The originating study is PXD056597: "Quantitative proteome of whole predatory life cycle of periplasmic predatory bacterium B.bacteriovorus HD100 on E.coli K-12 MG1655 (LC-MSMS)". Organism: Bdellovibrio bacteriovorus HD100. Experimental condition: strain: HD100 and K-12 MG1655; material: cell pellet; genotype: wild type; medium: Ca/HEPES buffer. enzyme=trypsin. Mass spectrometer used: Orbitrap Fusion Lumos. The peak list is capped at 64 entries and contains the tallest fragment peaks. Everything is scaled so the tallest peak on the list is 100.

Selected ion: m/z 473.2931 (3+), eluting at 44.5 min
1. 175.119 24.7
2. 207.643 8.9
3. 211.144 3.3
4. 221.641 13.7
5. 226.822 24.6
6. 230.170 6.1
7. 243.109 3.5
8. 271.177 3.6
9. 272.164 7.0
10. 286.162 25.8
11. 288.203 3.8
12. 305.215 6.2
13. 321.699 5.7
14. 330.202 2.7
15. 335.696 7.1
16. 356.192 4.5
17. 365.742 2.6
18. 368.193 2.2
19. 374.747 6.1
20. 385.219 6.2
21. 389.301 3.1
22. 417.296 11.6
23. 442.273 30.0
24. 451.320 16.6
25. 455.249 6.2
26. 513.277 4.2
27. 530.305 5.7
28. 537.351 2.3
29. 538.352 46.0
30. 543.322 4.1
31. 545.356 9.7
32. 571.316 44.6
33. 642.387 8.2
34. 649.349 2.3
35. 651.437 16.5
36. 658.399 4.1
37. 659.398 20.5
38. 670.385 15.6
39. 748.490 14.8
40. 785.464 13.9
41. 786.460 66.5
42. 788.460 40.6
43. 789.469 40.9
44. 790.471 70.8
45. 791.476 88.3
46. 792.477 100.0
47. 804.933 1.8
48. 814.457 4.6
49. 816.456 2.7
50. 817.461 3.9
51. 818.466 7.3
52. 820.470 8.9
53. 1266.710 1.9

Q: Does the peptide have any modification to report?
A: Yes, the peptide has a TMTpro tag on the N-terminus and a TMTpro tag on K7.

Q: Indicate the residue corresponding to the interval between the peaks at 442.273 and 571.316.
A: The residue mass of glutamate (E) is 129.043, which matches the gap of 129.043.

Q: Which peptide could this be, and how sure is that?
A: [TMTpro]-HEVPLSK[TMTpro] - confident, 99%

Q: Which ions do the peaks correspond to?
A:
  221.64 b1++
  286.16 b2++
  305.22 cleaved tag
  335.70 b3++
  365.74 y4-H2O++
  374.75 y4++
  442.27 b1
  451.32 y1
  538.35 y2
  543.32 a2
  571.32 b2
  642.39 a3
  651.44 y3
  670.39 b3
  748.49 y4

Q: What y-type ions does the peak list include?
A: y1, y2, y3 and y4.